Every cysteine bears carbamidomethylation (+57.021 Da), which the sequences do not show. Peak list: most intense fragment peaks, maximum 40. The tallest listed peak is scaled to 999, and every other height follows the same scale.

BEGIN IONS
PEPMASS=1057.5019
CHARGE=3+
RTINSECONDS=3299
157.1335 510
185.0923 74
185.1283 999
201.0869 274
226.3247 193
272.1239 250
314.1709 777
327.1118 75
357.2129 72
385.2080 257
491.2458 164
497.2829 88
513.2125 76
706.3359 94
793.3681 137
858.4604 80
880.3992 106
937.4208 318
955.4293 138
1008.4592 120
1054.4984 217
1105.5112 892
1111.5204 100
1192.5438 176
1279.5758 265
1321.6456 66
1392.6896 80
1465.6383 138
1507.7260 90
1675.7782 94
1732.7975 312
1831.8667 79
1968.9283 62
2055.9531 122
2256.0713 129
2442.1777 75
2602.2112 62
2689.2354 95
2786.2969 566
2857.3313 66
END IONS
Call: LAEAPSCSVSISHVGPIADSSPAGSSSQSQEK
P(correct): 99%
PTMs: only the fixed ones | Elemental formula: C130H212N38O52S | Precursor mass error: +0.2 ppm | Bonds covered: 22 of 31 | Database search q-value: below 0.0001 | Species: Rattus norvegicus | Measured neutral mass: 3169.484 Da | Order taken from the database: L1-A2, S8-V9, S10-I11, P16-I17, A18-D19, S27-Q28, S29-K32
Labelled peaks: 185.1283 (b2), 1105.5112 (y11), 314.1709 (b3), 2786.2969 (y28), 157.1335 (a2), 937.4208 (y9), 1732.7975 (y18), 201.0869 (int. AE), 1279.5758 (y13), 385.2080 (b4), 272.1239 (int. AEA), 1192.5438 (y12), 491.2458 (y4), 1465.6383 (y15), 793.3681 (y7), 2256.0713 (y23), 2055.9531 (y21), 1008.4592 (y10), 880.3992 (y8), 2689.2354 (y27), 706.3359 (y6), 1675.7782 (y17), 1831.8667 (y19), 2442.1777 (y25), 185.0923 (int. PS), 357.2129 (a4), 2857.3313 (y29), 2602.2112 (y26), 1968.9283 (y20)

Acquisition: The material is from Rattus norvegicus. Recorded for this sample: strain: Brown Norway; material: visual cortex; treatment: orchiectomy. Protein digestion was performed with trypsin. The instrument used was Orbitrap Exploris 480.